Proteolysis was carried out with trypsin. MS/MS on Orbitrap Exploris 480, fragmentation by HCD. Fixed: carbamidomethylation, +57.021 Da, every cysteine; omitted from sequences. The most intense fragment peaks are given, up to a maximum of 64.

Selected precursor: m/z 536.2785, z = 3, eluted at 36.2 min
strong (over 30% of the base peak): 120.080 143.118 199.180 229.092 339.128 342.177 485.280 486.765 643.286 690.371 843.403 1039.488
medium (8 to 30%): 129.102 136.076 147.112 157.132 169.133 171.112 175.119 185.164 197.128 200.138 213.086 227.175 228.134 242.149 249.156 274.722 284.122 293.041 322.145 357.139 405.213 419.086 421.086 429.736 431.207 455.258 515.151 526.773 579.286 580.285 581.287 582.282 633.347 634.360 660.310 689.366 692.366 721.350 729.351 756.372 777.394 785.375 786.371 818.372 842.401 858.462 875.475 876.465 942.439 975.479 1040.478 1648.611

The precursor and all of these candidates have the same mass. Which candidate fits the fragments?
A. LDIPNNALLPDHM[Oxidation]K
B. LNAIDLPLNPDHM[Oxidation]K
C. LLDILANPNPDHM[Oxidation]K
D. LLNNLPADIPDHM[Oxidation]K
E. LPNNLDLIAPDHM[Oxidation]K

LLNNLPADIPDHM[Oxidation]K, candidate D. Matches among the b and y ions: 5 for A, 5 for B, 5 for C, 9 for D and 4 for E.

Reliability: 0.99
Assigned peaks:
y_5 643.286
a_2 199.180
y_9 1039.488
y_1-H2O 129.102
y_5-CH4SO 579.286
y_5^2+ 322.145
y_8 942.439
y_1 147.112
b_2 227.175
b_4 455.258
y_6 756.372
y_3 431.207